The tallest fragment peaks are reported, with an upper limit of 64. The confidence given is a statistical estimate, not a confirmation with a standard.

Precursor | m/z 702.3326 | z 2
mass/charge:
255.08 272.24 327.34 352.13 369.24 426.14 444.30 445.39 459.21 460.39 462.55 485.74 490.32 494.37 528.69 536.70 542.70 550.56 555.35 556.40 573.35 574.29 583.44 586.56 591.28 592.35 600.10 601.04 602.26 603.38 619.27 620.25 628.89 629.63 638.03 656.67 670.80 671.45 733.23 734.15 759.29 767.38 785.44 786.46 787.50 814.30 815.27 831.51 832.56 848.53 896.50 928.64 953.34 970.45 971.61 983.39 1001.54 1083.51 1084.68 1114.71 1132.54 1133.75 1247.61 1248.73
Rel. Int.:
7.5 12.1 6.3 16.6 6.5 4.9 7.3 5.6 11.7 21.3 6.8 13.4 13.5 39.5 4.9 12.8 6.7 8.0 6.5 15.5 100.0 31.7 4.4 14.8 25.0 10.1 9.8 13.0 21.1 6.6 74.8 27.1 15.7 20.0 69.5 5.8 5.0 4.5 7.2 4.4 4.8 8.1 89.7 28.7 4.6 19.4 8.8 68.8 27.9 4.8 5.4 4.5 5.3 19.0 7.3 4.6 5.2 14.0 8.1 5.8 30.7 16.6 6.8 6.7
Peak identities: 255.08 -> b2-NH3+ | 272.24 -> b2+ | 490.32 -> b4+ | 494.37 -> b8++ | 555.35 -> y5-H2O+ | 556.40 -> y5-NH3+ | 573.35 -> y5+ | 574.29 -> y5+ 13C | 591.28 -> a5+ | 602.26 -> b5-NH3+ | 603.38 -> b5-NH3+ 13C | 619.27 -> b5+ | 620.25 -> b5+ 13C | 628.89 -> b11++ | 671.45 -> y6-NH3+ | 767.38 -> y7-H2O+ | 785.44 -> y7+ | 786.46 -> y7+ 13C | 814.30 -> b7-NH3+ | 815.27 -> b7-NH3+ 13C | 831.51 -> b7+ | 832.56 -> b7+ 13C | 896.50 -> y8-H2O+ | 970.45 -> b8-NH3+ | 971.61 -> b8-NH3+ 13C | 1001.54 -> y9+ | 1083.51 -> b9-NH3+ | 1084.68 -> b9-NH3+ 13C | 1132.54 -> y10+ | 1247.61 -> y11+ | 1248.73 -> y11+ 13C
Likeliest peptide: RDMSEPDRIVGE
Estimated confidence: confident, 99%
Elemental formula: C56H94N18O22S
Mass error: -0.3 ppm
Share of listed intensity explained: 68%
Protein: Squalene epoxidase erg1 (erg1, Q9C1W3)
Residues: 36-47
Species: Schizosaccharomyces pombe
Precursor neutral mass: 1402.651 Da
Residues whose order the peaks leave open: P6-D7, I9-G11

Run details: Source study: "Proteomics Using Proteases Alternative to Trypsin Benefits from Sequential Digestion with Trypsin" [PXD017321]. Derived from Schizosaccharomyces pombe OY26. Conditions of this sample: strain: oy26; material: whole cell lysate; extract: in-gel digest with GluC. Protease used: Glu-C. Acquired on LTQ Orbitrap Elite with CID. Fragments were measured at unit resolution, so match them within 0.5 m/z.